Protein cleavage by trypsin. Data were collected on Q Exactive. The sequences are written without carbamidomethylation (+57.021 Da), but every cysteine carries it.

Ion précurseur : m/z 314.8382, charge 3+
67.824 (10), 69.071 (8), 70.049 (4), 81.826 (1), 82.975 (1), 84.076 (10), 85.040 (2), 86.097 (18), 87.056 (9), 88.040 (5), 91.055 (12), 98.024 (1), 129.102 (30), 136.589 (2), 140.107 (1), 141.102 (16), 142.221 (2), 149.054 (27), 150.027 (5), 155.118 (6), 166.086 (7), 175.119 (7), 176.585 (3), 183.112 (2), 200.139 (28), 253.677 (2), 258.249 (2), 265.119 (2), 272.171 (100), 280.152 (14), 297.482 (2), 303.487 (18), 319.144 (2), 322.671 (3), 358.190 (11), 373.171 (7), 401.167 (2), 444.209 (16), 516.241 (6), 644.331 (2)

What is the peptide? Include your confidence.
1) NIAKEDPR, almost certain

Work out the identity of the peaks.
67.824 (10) ?, 69.071 (8) ?, 70.049 (4) ?, 81.826 (1) ?, 82.975 (1) ?, 84.076 (10) ?, 85.040 (2) ?, 86.097 (18) imm. L/I, 87.056 (9) a1, 88.040 (5) imm. D, 91.055 (12) ?, 98.024 (1) ?, 129.102 (30) ?, 136.589 (2) y2++, 140.107 (1) ?, 141.102 (16) ?, 142.221 (2) ?, 149.054 (27) ?, 150.027 (5) ?, 155.118 (6) ?, 166.086 (7) ?, 175.119 (7) y1, 176.585 (3) ?, 183.112 (2) ?, 200.139 (28) a2, 253.677 (2) ?, 258.249 (2) ?, 265.119 (2) ?, 272.171 (100) y2, 280.152 (14) ?, 297.482 (2) ?, 303.487 (18) ?, 319.144 (2) ?, 322.671 (3) y5++, 358.190 (11) y6++, 373.171 (7) KED internal, 401.167 (2) ?, 444.209 (16) AKED internal, 516.241 (6) y4, 644.331 (2) y5

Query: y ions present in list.
y1, y2, y4, y5 and y6.

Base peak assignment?
Ion: y2. m/z: 272.171. Corresponds to the last 2 residues (PR), charge 1+.

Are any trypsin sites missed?
1 found, after K4.

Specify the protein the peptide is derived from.
Vitellogenin-A2 (P18709), residues 524 to 531; number of other genes with the same peptide: 1.